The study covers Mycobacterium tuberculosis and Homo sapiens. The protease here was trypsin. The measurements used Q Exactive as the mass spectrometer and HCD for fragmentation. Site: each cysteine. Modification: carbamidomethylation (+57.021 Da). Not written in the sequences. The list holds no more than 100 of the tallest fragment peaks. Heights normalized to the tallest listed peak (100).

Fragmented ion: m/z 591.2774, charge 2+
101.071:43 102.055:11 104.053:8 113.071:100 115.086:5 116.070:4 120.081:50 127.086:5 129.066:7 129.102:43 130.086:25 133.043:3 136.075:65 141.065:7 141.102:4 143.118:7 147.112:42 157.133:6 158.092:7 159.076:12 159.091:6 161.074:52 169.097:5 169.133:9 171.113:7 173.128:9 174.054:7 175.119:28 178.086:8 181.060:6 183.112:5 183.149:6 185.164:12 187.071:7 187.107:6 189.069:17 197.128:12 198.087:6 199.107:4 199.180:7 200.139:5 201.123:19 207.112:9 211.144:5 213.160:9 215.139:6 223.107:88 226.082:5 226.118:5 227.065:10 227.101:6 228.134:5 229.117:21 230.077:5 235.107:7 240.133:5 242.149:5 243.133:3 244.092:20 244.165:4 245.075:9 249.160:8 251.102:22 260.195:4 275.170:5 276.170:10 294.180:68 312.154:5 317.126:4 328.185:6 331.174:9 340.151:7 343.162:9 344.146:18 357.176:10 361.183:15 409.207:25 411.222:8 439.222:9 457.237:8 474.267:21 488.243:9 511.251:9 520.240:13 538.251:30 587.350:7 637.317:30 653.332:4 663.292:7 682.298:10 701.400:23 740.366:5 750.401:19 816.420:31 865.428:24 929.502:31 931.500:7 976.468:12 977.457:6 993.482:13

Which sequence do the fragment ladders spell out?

Precursor: m/z 591.2774; charge: 2+; neutral mass: 1180.540 Da.

The y series goes from the C-terminus, and its starting value is water plus a proton (19.018):
y1 147.112: +128.094 = K
y2 294.180: +147.068 = F
y3 409.207: +115.027 = D
y4 538.251: +129.044 = E
y5 637.317: +99.066 = V
y6 750.401: +113.084 = L/I
y7 865.428: +115.027 = D
y8 993.482: +128.054 = Q
From the last y ion to the whole peptide (MH+): 188.07 = a mass that would fit G + M, or S + T

b series, reading in from the N-terminus, initial value a proton (1.007):
b2 189.069: +188.062 = a mass that would fit G + M, or S + T
b3 317.126: +128.057 = Q

Sequence with mass gaps: <gap 188.062>QDLVEDFK. Mass does not tell L from I, so L stands for either.

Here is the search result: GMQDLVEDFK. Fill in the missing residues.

188.062: GM, 188.062 by calculation
The whole peptide comes to 1180.543 Da, against 1180.540 measured.

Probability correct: 0.99
Peak identities: 147.11 is y1, 294.18 is y2, 409.21 is y3, 538.25 is y4, 637.32 is y5, 750.40 is y6, 865.43 is y7, 993.48 is y8, 189.07 is b2, 317.13 is b3, 129.10 is y1-H2O, 130.09 is y1-NH3, 276.17 is y2-H2O, 520.24 is y4-H2O, 976.47 is y8-NH3, 488.24 is y8-H2O^2, 161.07 is a2, 328.19 is int. DLV, 344.15 is int. VED, 357.18 is int. QDL, 101.07 is immonium Q, 102.06 is immonium E, 104.05 is immonium M, 120.08 is immonium F
Further peaks fit a co-eluting peptide: SYLDNILGER, 2+, precursor 590.30. Ions: 175.12 is y1, 251.10 is b2, 361.18 is y3, 474.27 is y4, 587.35 is y5, 816.42 is y7, 929.50 is y8